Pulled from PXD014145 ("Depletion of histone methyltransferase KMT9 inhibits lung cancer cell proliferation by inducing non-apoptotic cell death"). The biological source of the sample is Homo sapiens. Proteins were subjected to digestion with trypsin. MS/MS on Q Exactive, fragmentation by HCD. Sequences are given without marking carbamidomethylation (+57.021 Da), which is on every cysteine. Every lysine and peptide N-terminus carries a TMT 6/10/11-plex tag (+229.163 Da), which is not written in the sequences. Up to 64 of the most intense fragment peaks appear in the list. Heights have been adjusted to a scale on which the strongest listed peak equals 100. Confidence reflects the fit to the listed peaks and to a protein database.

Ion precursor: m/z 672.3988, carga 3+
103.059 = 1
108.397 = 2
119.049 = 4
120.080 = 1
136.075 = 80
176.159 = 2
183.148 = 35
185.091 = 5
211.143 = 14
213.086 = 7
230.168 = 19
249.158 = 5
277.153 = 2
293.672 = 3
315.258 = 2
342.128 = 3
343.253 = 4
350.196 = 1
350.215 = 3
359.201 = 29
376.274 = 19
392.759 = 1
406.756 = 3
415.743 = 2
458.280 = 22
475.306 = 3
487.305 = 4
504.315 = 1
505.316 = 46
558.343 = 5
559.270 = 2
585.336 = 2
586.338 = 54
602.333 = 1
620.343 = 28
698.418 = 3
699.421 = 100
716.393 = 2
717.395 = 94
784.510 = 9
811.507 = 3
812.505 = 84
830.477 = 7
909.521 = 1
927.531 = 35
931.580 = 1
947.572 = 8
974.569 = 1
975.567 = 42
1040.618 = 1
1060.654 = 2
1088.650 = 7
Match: LDQLIYIPLPDEK
Match probability: 0.99
Chemical formula: C89[13C]8H157N17[15N]2O26 | Calculated monoisotopic mass: 2014.1756 Da | Precursor mass error: -0.5 ppm | Bond coverage: 12 of 12 | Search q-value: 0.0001 | Source protein: Transitional endoplasmic reticulum ATPase (VCP, P55072) | Position in protein: 639-651 | Residues whose order the peaks leave open: none
Peak identities: 376.274 y1, 505.316 y2, 620.343 y3, 717.395 y4, 359.201 y4++, 830.477 y5, 415.743 y5++, 927.531 y6, 1040.618 y7, 343.253 b1, 458.280 b2, 586.338 b3, 699.421 b4, 812.505 b5, 975.567 b6, 1088.650 b7, 487.305 y2-H2O, 602.333 y3-H2O, 350.196 y4-H2O++, 909.521 y6-H2O, 315.258 a1, 558.343 a3, 784.510 a5, 947.572 a6, 1060.654 a7, 183.148 internal IP-CO, 185.091 internal PD-CO, 211.143 internal IP, 213.086 internal PD, 249.158 internal IY-CO, 277.153 internal IY, 342.128 internal PDE, 136.075 imm. Y, 230.168 whole tag